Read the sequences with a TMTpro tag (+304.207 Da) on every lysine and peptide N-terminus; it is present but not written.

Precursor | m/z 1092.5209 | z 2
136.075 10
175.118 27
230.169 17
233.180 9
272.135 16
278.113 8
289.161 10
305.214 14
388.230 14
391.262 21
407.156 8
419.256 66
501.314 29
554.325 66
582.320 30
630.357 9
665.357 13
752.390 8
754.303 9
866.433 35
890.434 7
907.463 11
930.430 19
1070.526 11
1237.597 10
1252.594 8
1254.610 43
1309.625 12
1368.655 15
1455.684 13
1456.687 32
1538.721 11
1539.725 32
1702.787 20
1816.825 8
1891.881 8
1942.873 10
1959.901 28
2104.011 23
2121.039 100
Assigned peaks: 136.075 imm. Y | 175.118 y1 | 272.135 y2-NH3 | 278.113 int YN | 289.161 y2 | 305.214 whole tag | 388.230 y3 | 391.262 a1 | 407.156 int NYE | 419.256 b1 | 501.314 y4 | 554.325 a2 | 582.320 b2 | 630.357 y5 | 665.357 b3-CH4SO | 752.390 b4-CH4SO | 754.303 int PSYNYE | 866.433 b5-CH4SO | 890.434 y7-NH3 | 907.463 y7 | 930.430 b5 | 1070.526 y8 | 1254.610 y10 | 1368.655 y11 | 1455.684 y12 | 1538.721 y13-CH4SO
Possible sequences:
1. NYM[Oxidation]SNPSYNYEIVNR, probability 0.99
Modifications: oxidation on M3
Explained intensity: 62%
Cleavages seen: 12 of 14
From protein: Cytoplasmic dynein 1 heavy chain 1 (Dync1h1, Q9JHU4)
Protein's organism: Mus musculus
Neutral mass: 2183.027 Da
Stretches of unproven order: P6-S7, N9-Y10

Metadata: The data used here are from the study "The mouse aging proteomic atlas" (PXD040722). Sample from Mus musculus. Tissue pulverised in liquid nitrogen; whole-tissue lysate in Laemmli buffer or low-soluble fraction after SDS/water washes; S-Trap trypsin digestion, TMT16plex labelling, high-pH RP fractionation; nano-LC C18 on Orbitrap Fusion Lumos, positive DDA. Protein digestion was performed with trypsin. Measured on Orbitrap Fusion Lumos.